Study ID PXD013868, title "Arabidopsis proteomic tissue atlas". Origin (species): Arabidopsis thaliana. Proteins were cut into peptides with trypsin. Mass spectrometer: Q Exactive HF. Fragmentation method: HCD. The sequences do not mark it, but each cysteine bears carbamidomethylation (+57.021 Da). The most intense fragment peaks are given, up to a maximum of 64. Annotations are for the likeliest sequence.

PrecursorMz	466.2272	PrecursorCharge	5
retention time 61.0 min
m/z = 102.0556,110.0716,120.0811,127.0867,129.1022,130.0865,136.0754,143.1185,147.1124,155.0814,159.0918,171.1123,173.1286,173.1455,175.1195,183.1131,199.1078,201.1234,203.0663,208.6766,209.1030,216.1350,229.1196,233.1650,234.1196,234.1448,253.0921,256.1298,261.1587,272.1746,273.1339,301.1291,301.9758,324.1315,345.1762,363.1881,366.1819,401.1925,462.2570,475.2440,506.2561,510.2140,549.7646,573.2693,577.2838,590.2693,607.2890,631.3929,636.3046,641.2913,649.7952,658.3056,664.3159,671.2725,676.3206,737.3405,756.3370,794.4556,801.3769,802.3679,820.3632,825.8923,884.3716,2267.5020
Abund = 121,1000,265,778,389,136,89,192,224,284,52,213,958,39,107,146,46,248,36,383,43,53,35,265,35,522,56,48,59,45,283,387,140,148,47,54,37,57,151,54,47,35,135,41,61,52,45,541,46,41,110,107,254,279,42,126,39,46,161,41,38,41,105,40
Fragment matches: 147.11 is y1, 234.14 is y2, 363.19 is y3, 462.26 is y4, 577.28 is y5, 664.32 is y6, 801.38 is y7, 401.19 is y7(2+), 506.26 is y9(2+), 607.29 is y11(2+), 658.31 is y17(3+), 155.08 is b2, 256.13 is b3, 129.10 is y1-18, 130.09 is y1-17, 216.14 is y2-18, 345.18 is y3-18, 649.80 is b12-18(2+), 127.09 is a2, 171.11 is internal PT-28, 173.13 is internal TV-28, 183.11 is internal TV-18, 199.11 is internal PT, 201.12 is internal TV, 203.07 is internal DS, 209.10 is internal AH, 229.12 is internal VE, 253.09 is internal HD, 324.13 is internal DAH, 510.21 is internal DAHW, 102.06 is immonium E, 110.07 is immonium H, 159.09 is immonium W
Top candidate: GPTVDAHWIHDSPIHSDVESK - near certain, 99%
Modifications: none; Elemental formula: C102H151N29O34; Theoretical neutral mass: 2326.0978 Da; Explained intensity: 62%; Bonds covered: 12 of 20; Measured neutral mass: 2326.100 Da